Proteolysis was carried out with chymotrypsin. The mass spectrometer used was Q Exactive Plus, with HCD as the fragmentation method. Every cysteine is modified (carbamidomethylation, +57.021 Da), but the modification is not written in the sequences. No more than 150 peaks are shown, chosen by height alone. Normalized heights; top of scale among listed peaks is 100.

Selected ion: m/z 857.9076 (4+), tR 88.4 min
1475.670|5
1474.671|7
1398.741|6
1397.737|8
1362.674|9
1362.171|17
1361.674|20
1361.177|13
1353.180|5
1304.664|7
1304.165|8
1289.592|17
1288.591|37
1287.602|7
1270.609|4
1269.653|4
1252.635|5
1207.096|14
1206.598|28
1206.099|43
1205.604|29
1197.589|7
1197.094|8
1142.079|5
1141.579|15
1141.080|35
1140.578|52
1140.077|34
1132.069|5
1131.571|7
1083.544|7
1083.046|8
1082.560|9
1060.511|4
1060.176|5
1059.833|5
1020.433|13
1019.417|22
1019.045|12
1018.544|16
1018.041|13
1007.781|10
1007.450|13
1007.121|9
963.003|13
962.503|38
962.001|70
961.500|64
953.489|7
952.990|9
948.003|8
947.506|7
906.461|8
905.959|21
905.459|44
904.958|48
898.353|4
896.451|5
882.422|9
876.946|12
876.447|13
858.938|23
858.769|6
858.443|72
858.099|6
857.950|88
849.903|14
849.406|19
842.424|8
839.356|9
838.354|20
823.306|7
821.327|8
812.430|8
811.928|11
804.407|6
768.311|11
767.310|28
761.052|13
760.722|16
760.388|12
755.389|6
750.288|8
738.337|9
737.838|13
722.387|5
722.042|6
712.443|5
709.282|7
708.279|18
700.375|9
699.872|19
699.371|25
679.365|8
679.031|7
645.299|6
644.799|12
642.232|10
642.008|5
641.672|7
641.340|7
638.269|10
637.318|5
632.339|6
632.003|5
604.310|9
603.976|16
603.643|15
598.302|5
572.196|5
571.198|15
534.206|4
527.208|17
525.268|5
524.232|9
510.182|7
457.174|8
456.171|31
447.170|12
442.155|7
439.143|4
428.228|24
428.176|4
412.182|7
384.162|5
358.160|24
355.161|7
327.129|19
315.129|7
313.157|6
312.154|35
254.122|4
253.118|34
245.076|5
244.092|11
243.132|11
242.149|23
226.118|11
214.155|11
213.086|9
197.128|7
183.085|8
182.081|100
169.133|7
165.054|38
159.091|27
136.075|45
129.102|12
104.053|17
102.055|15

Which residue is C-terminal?
Y = tyrosine.

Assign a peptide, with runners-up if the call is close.
1) VKKDQLGKNEEGAPQEGILEDMPVDPDNEAY, 99%

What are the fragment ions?
102.055,imm E
104.053,imm M
136.075,imm Y
169.133,PV-CO internal
182.081,y1
183.085,y1 M+1
197.128,PV internal
213.086,DP internal
214.155,QL-CO internal
226.118,PQ internal
242.149,QL internal
243.132,LE internal
244.092,DQ internal
245.076,ED internal
253.118,y2
254.122,y2 M+1
312.154,PVD internal
313.157,PVD internal M+1
315.129,QEG internal
327.129,PDN internal
355.161,PQE internal
358.160,LED internal
412.182,PQEG internal
442.155,DPDN internal
456.171,PDNE internal
457.174,PDNE internal M+1
524.232,PVDPD internal
525.268,PQEGI internal
527.208,PDNEA internal
603.643,b17 3+
603.976,b17 3+ M+1
604.310,b17 3+ M+2
641.340,b18 3+
641.672,b18 3+ M+1
642.008,b18 3+ M+2
679.031,b19 3+
679.365,b19 3+ M+1
699.371,b13 2+
699.872,b13 2+ M+1
700.375,b13 2+ M+2
708.279,y6
709.282,y6 M+1
712.443,b6
722.042,b20 3+
760.388,b21 3+
760.722,b21 3+ M+1
761.052,b21 3+ M+2
811.928,b15 2+
812.430,b15 2+ M+1
823.306,y7
876.447,b16 2+
876.946,b16 2+ M+1
896.451,b17-NH3 2+
904.958,b17 2+
905.459,b17 2+ M+1
905.959,b17 2+ M+2
906.461,b17 2+ M+3
952.990,b18-NH3 2+
953.489,b18-NH3 2+ M+1
961.500,b18 2+
962.001,b18 2+ M+1
962.503,b18 2+ M+2
963.003,b18 2+ M+3
1018.041,b19 2+
1018.544,b19 2+ M+1
1019.045,b19 2+ M+2
1019.417,y9
1082.560,b20 2+
1131.571,b21-NH3 2+
1132.069,b21-NH3 2+ M+1
1140.077,b21 2+
1140.578,b21 2+ M+1
1141.080,b21 2+ M+2
1141.579,b21 2+ M+3
1197.094,b22-NH3 2+
1197.589,b22-NH3 2+ M+1
1205.604,b22 2+
1206.099,b22 2+ M+1
1206.598,b22 2+ M+2
1207.096,b22 2+ M+3
1252.635,b11-NH3
1361.177,b25 2+
1361.674,b25 2+ M+1
1362.171,b25 2+ M+2
1362.674,b25 2+ M+3
1397.737,b13
1398.741,b13 M+1

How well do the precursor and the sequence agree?
m/z calculated: 857.9095. Resulting error: -2.2 ppm.

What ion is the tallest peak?
m/z 182.081 corresponds to y1, i.e. the last residue (Y), charge 1+.

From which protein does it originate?
Alpha-synuclein (SNCA, P37840), residues 95 to 125.

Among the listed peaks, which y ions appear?
y1, y2, y6, y7 and y9.